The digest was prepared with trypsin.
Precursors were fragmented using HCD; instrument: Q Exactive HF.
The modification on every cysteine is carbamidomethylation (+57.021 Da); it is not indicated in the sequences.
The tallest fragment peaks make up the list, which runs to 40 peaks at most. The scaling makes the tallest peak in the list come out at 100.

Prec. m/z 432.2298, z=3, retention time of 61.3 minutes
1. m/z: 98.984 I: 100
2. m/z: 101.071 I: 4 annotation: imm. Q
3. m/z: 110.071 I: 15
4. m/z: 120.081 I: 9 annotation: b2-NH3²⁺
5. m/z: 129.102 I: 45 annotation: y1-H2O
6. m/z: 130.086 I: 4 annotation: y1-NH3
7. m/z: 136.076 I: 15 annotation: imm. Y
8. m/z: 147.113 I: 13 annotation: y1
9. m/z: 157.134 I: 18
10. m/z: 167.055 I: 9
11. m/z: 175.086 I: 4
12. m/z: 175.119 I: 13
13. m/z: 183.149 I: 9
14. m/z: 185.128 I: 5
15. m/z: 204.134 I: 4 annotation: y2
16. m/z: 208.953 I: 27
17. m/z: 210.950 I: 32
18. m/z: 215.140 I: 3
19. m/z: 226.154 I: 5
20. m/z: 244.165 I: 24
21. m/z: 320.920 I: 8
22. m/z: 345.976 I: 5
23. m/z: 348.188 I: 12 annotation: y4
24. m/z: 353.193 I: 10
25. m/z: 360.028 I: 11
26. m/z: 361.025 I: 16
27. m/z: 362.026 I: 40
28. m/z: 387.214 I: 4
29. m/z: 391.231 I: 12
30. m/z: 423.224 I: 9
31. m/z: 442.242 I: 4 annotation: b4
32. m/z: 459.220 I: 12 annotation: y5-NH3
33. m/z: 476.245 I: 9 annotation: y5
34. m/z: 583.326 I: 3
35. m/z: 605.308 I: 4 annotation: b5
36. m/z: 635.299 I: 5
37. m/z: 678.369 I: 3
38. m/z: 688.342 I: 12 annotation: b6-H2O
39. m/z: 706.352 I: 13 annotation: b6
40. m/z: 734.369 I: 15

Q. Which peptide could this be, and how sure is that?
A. VRGEYTIQGSGK (confidence 0.99)

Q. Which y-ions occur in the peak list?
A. y1, y2, y4 and y5.

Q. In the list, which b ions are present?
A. b4, b5 and b6.

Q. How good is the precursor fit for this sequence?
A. Error -0.1 ppm vs. calculated m/z 432.2298.